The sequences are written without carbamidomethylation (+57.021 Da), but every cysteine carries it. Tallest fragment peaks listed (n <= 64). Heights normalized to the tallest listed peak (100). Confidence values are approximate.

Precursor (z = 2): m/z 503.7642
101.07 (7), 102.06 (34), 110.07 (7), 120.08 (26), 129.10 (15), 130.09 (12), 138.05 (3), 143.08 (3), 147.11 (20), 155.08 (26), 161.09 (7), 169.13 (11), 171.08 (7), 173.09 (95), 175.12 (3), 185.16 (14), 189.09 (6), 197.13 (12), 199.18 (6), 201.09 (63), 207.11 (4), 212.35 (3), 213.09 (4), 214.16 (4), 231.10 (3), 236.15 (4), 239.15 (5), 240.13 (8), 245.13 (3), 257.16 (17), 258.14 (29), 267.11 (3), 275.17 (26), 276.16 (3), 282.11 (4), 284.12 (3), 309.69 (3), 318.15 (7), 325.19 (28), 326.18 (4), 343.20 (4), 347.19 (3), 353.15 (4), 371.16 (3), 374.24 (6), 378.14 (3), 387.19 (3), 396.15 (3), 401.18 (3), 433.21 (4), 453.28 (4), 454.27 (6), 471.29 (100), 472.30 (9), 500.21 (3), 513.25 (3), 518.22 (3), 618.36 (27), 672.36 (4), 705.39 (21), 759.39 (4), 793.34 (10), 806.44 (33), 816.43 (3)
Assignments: {"147.11": "y1 +K", "275.17": "y2 +Q", "374.24": "y3 +V", "471.29": "y4 +P", "236.15": "y4++", "618.36": "y5 +F", "309.69": "y5++", "705.39": "y6 +S", "806.44": "y7 +T", "201.09": "b2 +AE", "129.10": "y1-H2O", "130.09": "y1-NH3", "257.16": "y2-H2O", "258.14": "y2-NH3", "453.28": "y4-H2O", "454.27": "y4-NH3", "284.12": "b3-H2O", "371.16": "b4-H2O", "518.22": "b5-H2O", "173.09": "a2", "161.09": "int. TS-CO", "169.13": "int. PV-CO", "171.08": "int. TS-H2O", "189.09": "int. TS", "197.13": "int. PV", "213.09": "int. ET-H2O", "231.10": "int. ET", "245.13": "int. FP", "325.19": "int. PVQ", "433.21": "int. TSFP", "101.07": "Imm-Q", "102.06": "Imm-E", "120.08": "Imm-F"}
Best hit: AETSFPVQK (0.99)
Mass error: +0.7 ppm
Cleavages seen: 7 of 8
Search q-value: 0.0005
Source protein: Ribosome-associated complex subunit SSZ1 (SSZ1, P38788)
Position in protein: 427-435
Measured neutral mass: 1005.514 Da
Specificity: one end was not made by the enzyme

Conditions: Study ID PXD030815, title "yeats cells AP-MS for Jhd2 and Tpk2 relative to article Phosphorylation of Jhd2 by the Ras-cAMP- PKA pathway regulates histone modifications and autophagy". Sample from Saccharomyces cerevisiae. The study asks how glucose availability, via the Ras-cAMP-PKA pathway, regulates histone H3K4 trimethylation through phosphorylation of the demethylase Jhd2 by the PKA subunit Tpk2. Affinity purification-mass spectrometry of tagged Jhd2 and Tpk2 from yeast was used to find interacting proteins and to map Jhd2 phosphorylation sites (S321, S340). The sample: material: affinity-purified protein complexes from cell lysate; medium: YPD rich medium; time: grown to OD600 1.0; extract: anti-FLAG or IgG bead affinity purification, on-bead trypsin digest. The peptides result from digestion with trypsin. Note that the data were acquired on Q Exactive HF with HCD fragmentation.